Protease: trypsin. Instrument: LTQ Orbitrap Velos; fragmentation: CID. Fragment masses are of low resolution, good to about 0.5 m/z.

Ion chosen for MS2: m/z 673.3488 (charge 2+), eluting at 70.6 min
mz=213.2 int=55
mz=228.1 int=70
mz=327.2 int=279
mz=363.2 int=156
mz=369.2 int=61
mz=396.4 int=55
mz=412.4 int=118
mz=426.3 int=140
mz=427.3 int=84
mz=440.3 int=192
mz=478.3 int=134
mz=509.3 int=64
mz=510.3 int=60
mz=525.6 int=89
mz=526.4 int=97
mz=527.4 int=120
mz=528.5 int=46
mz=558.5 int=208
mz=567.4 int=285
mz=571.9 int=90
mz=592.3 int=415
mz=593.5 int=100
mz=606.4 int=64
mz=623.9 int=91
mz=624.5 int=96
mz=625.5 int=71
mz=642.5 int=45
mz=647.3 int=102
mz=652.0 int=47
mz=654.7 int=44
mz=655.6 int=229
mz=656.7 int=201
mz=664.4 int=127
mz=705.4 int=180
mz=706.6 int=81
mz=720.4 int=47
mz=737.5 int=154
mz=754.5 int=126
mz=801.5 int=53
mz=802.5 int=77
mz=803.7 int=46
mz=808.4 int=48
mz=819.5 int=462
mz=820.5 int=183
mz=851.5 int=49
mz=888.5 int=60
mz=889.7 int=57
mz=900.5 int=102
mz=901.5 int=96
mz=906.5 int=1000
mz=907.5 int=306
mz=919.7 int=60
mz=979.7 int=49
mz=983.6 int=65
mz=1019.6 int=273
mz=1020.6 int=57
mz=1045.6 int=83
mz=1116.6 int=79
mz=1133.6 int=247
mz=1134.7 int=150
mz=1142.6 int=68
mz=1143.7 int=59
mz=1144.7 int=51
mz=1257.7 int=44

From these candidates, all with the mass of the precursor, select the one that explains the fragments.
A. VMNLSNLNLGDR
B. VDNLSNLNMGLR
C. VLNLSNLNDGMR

Answer: C
Ion types: b and y; matched: 4 for A, 2 for B and 17 for C.

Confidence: 0.99
Ions assigned:
213.2  b2
327.2  b3
363.2  y3
412.4  a4
440.3  b4
478.3  y4
509.3  b5-H2O
527.4  b5
528.5  b5 iso1
558.5  y10-H2O++
567.4  y10++
592.3  y5
623.9  y11++
664.4  prec-H2O++
705.4  y6
737.5  b7-NH3
754.5  b7
801.5  y7-H2O
802.5  y7-NH3
819.5  y7
820.5  y7 iso1
851.5  b8-NH3
888.5  y8-H2O
906.5  y8
907.5  y8 iso1
983.6  b9
1019.6  y9
1020.6  y9 iso1
1116.6  y10-NH3
1133.6  y10
1134.7  y10 iso1